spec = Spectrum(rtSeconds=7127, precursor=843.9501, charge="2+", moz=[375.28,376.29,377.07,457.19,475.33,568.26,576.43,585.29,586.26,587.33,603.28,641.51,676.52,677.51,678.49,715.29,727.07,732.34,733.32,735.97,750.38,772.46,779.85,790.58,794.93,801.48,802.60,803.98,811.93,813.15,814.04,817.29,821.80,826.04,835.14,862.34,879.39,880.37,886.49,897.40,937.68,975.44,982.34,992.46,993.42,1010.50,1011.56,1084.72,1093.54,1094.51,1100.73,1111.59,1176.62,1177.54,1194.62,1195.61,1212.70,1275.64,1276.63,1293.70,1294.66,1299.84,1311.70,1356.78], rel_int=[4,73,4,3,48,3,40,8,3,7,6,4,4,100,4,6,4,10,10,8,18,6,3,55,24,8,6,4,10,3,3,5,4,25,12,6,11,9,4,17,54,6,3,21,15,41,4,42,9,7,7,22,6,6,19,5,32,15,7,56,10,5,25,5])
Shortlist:
1. DTNGSQFFITTVK[TMT6plex], 0.99
Formula: C73[13C]4H120N17[15N]O24; Monoisotopic mass: 1685.8827 Da; Precursor mass error: +1.7 ppm; Share of listed intensity explained: 77%; Cleavages seen: 10 of 12; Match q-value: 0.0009; Taxon: Homo sapiens; Precursor neutral mass: 1685.886 Da; Residues the ladder does not order: D1-T2, T11-V12
Fragment annotation:
y1 376.29
b5-18 457.19
y2 or b5 475.33
y3 576.43
b6-18 585.29
b6 603.28
y4 677.51
y4 13C 678.49
b7-18 732.34
b7-17 733.32
y11^2 735.97
b7 750.38
y5 790.58
parent-18^2 835.14
b8-18 879.39
b8 897.40
y6 937.68
b9-18 992.46
b9-18 13C 993.42
b9 1010.50
b9 13C 1011.56
y7 1084.72
b10-18 1093.54
b10 1111.59
b11-18 1194.62
y8 1212.70
b12-18 1293.70
y9 1299.84
b12 1311.70
y10 1356.78

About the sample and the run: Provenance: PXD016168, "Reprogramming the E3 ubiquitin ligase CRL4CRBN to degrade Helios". The biological source of the sample is Homo sapiens. The sample: run type: fraction series; strain: Jurkat; material: cells; health: T-cell acute lymphoblastic leukemia cell line; time: 4 hours; tmt channels: vehicle (DMSO) x3, ALV1 1 µM, ALV2 1 µM; fraction: 24. Peptides were produced with trypsin as the protease. The instrument in this experiment was Orbitrap Fusion Lumos; ions were fragmented by CID. MS2 resolution: low (0.5 m/z tolerance).